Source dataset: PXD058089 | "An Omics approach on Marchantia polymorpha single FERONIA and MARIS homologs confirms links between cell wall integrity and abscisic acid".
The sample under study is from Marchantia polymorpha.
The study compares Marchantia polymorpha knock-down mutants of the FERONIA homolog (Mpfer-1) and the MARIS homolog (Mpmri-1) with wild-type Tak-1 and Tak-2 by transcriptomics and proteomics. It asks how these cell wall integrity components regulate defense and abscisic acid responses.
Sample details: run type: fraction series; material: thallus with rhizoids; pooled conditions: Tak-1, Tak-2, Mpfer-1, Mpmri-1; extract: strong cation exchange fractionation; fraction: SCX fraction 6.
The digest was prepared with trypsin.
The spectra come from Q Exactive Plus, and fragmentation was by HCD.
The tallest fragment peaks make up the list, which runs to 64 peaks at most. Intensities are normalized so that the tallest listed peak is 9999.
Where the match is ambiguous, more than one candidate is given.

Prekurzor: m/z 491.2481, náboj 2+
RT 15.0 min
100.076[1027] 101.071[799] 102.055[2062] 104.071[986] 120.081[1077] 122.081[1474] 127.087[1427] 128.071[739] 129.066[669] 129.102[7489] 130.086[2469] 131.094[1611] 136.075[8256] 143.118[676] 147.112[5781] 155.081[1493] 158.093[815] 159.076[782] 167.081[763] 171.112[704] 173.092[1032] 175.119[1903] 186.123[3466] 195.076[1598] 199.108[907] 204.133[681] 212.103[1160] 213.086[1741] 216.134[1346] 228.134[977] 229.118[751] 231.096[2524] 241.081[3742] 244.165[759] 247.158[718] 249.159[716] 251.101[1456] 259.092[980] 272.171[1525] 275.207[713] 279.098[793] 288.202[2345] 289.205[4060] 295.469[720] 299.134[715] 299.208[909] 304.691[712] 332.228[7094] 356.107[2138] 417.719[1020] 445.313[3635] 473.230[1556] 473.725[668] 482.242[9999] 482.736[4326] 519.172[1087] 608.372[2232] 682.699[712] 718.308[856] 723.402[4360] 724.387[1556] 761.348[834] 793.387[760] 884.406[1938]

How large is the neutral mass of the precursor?
980.482 Da = 2 × (m/z − 1.00728).

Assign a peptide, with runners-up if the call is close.
EEDYIGKK
Probability correct: 99%

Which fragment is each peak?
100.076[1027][?] 101.071[799][?] 102.055[2062][a1] 104.071[986][?] 120.081[1077][?] 122.081[1474][?] 127.087[1427][?] 128.071[739][?] 129.066[669][?] 129.102[7489][y1-H2O] 130.086[2469][y1-NH3] 131.094[1611][?] 136.075[8256][imm(Y)] 143.118[676][internal IG-CO] 147.112[5781][y1] 155.081[1493][?] 158.093[815][?] 159.076[782][?] 167.081[763][?] 171.112[704][internal IG] 173.092[1032][?] 175.119[1903][?] 186.123[3466][internal GK] 195.076[1598][?] 199.108[907][?] 204.133[681][?] 212.103[1160][?] 213.086[1741][?] 216.134[1346][?] 228.134[977][?] 229.118[751][?] 231.096[2524][a2] 241.081[3742][b2-H2O] 244.165[759][?] 247.158[718][?] 249.159[716][?] 251.101[1456][internal DY-CO] 259.092[980][b2] 272.171[1525][?] 275.207[713][y2] 279.098[793][internal DY] 288.202[2345][?] 289.205[4060][?] 295.469[720][?] 299.134[715][?] 299.208[909][internal IGK] 304.691[712][y5^2] 332.228[7094][y3] 356.107[2138][b3-H2O] 417.719[1020][y7-H2O^2] 445.313[3635][y4] 473.230[1556][?] 473.725[668][?] 482.242[9999][precursor-H2O^2] 482.736[4326][precursor-NH3^2] 519.172[1087][b4-H2O] 608.372[2232][y5] 682.699[712][?] 718.308[856][?] 723.402[4360][y6] 724.387[1556][?] 761.348[834][?] 793.387[760][?] 884.406[1938][?]

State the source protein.
1,3-beta-glucan synthase (Mp_4g17120, A0AAF6BAR3), residues 839 to 846 (other genes whose proteins hold it: 1).

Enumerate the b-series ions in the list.
b2.

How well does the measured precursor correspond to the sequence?
The deviation from the calculated m/z of 491.2480 is +0.2 ppm.

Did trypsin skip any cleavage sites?
1, namely after K7.